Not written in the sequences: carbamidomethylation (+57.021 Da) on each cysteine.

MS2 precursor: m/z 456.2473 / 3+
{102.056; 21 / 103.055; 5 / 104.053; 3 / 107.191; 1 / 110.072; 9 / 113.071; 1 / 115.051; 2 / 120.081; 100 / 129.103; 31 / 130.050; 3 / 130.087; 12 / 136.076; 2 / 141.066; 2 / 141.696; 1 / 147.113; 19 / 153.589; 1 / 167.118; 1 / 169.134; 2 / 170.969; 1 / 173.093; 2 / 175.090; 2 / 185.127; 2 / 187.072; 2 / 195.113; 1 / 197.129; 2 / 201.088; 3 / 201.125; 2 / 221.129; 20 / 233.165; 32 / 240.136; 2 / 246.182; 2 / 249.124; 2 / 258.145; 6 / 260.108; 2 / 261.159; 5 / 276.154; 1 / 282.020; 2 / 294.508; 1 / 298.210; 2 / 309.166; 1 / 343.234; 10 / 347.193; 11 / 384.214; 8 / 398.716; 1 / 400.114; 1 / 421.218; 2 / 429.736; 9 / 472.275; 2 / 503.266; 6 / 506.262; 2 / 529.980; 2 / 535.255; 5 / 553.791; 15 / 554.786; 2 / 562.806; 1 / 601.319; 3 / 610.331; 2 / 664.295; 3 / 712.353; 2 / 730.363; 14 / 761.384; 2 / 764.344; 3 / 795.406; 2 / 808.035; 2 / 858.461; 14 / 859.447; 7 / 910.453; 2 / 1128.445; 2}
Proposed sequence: FITFKEEEPVK
Certainty: secure, 99%
Also possible: none in contention
Formula: C65H99N13O19
Theoretical neutral mass: 1365.7180 Da
Precursor error: +1.5 ppm
Intensity explained: 76%
Backbone bonds with an ion: 10 of 10
Neutral mass: 1365.720 Da
Order not fixed by the main ion series: none
Labelled peaks: 147.113 y1; 246.182 y2; 343.234 y3; 472.275 y4; 601.319 y5; 730.363 y6; 858.461 y7; 429.736 y7 2+; 503.266 y8 2+; 553.791 y9 2+; 610.331 y10 2+; 261.159 b2; 129.103 y1-H2O; 130.087 y1-NH3; 712.353 y6-H2O; 421.218 y7-NH3 2+; 233.165 a2; 169.134 internal-PV-CO; 197.129 internal-PV; 221.129 internal-TF-CO; 240.136 internal-KE-H2O; 249.124 internal-TF; 258.145 internal-KE; 506.262 internal-TFKE; 102.056 E immonium; 120.081 F immonium

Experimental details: Material from Homo sapiens was analysed. Sample conditions: material: cultured cells; method: SILAC triplex (light, medium, heavy), Q Exactive HCD DDA; mixed cell types: embryonic stem cells, embryonic stem cell-derived MSC, bone marrow-derived MSC; extract: chromatin-bound protein fraction; fraction: 3. The experiment used HCD for fragmentation.